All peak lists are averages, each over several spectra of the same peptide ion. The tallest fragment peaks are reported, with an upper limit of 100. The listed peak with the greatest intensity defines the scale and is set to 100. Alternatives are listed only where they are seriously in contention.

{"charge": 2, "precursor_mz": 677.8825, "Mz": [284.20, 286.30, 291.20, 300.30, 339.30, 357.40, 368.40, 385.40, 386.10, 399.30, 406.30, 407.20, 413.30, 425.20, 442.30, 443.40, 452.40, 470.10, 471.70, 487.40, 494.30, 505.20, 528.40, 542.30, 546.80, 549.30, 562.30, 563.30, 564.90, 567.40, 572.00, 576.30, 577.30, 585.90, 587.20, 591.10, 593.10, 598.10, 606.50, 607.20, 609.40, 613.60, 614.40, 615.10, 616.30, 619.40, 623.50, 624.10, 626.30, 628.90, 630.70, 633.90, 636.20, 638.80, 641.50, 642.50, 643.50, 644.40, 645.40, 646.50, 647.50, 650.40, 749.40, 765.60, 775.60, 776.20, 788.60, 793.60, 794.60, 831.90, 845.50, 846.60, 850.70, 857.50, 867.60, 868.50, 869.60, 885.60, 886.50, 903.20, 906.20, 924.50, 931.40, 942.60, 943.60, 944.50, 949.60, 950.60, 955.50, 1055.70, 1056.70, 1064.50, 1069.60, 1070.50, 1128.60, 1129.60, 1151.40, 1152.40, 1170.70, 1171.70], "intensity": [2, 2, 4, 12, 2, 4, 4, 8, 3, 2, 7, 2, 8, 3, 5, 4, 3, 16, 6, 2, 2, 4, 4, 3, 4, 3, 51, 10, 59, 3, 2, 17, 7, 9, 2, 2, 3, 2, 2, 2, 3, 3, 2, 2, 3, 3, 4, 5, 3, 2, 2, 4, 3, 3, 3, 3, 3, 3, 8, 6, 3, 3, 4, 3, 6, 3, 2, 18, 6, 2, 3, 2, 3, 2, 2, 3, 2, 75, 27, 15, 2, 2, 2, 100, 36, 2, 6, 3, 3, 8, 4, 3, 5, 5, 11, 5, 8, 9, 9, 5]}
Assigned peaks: y3 +SGK = 291.20, y4 +D = 406.30, y6 +GV = 562.30, y8 +LI = 788.60, y9 +P = 885.60, y10 +G = 942.60, y11 +L = 1055.70, y12 +D = 1170.70, y12(2+) = 585.90, b3 +LAD = 300.30, b4 +L = 413.30, b6 +GP = 567.40, b8 +LI = 793.60, b9 +G = 850.70, b10 +V = 949.60, y9-H2O = 867.60, y9-NH3 = 868.50, b5-H2O = 452.40, b6-H2O = 549.30, b8-H2O = 775.60, a4 = 385.40, a5 = 442.30, a8 = 765.60, y4 isotope = 407.20, y6 isotope = 563.30, b8 isotope = 794.60, y9 isotope = 886.50, y10 isotope = 943.60, b10 isotope = 950.60, y11 isotope = 1056.70, y12 isotope = 1171.70
Interpretation: LADLGPLIGVDSGK
Assignment confidence: 0.99
Chemical formula: C60H103N15O20 | Monoisotopic mass: 1353.7504 Da | Cleavages seen: 9 of 13 | Stretches of unproven order: L1-A2, S12-K14

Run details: The sample analysed here came from Escherichia coli. Acquired with CID fragmentation. Fragment tolerance: 0.5 m/z.